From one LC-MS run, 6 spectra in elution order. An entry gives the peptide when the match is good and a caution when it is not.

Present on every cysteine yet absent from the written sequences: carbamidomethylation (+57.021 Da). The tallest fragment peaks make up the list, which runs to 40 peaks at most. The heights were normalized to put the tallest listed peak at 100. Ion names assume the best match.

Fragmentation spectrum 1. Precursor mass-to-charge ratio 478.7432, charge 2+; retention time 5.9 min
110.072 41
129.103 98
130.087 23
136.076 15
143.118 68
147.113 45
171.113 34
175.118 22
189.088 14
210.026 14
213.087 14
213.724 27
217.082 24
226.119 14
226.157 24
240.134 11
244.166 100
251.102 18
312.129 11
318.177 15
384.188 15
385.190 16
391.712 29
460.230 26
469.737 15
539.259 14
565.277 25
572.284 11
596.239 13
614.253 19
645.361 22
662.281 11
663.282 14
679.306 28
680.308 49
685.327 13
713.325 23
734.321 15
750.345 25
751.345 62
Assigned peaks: y1 +K 147.113; y2 +P 244.166; y7 645.361; y8²⁺ +H 391.712; b3 +SSH 312.129; b7 614.253; b8 +V 713.325; y1-H2O 129.103; y1-NH3 130.087; y2-H2O 226.157; b7-H2O 596.239; a8 685.327; parent-H2O²⁺ 469.737; imm. H 110.072
Best match: SSHSASGVPK
Probability correct: 85%
Runners-up: something unlisted, 15%
Backbone bonds with an ion: 5 of 9 | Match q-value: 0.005

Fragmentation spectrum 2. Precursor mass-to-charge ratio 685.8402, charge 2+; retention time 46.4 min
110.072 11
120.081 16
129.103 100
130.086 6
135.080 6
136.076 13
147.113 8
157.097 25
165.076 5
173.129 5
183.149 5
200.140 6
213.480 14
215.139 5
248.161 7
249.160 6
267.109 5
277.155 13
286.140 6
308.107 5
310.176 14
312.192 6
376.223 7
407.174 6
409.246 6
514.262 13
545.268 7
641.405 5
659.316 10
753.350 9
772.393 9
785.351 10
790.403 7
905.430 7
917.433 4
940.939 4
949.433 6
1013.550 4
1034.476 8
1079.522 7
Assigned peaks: y1 +K 147.113; y5 659.316; y6 +L 772.393; y8 +QL 1013.550; y1-H2O 129.103; y1-NH3 130.086
Best match: GNGEQLLWDNPK
Probability correct: 80%
Runners-up: something unlisted, 20%

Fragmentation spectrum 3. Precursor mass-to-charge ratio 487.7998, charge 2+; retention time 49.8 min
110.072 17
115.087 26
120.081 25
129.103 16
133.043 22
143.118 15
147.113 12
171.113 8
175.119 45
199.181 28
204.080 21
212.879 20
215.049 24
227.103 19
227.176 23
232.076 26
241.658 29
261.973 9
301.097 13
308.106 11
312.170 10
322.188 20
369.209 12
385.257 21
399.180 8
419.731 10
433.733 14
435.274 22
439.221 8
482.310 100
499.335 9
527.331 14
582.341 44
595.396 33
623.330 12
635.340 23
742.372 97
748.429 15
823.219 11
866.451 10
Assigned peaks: y1 +K 147.113; y3 +YE 439.221; y5 +PV 635.340; y6 +I 748.429; b2 +LI 227.176; y1-H2O 129.103; a2 199.181
Best match: LIIPVYEK
Probability correct: 60%
Runners-up: something unlisted, 40%

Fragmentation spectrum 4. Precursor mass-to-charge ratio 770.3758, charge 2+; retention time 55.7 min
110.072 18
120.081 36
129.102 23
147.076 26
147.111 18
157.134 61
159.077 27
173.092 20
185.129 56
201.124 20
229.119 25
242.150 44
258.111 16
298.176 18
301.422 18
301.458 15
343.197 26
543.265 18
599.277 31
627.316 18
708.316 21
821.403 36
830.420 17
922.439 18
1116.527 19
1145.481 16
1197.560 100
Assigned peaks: none
Best match: no reliable match

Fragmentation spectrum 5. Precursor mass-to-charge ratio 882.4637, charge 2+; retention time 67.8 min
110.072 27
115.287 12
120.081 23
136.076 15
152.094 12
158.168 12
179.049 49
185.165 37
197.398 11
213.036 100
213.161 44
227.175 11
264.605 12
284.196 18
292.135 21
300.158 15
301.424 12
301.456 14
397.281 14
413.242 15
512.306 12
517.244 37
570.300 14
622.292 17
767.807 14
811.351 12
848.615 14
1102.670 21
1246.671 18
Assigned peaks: none
Best match: no reliable match

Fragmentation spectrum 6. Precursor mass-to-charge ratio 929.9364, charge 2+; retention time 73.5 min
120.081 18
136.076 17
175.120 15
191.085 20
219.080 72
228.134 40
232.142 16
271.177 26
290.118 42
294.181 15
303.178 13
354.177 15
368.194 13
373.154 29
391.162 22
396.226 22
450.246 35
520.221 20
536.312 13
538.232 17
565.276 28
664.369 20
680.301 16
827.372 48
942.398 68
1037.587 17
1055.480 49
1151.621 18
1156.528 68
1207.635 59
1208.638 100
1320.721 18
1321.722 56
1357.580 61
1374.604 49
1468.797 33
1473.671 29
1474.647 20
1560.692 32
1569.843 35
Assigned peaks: none
Best match: no confident match

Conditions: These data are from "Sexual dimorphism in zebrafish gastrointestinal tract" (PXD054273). organism=Danio rerio. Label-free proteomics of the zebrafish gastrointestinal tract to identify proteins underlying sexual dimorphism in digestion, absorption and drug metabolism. Recorded for this sample: material: gastrointestinal tract. The digest was prepared with trypsin. Note that the data were acquired on Q Exactive HF with HCD fragmentation.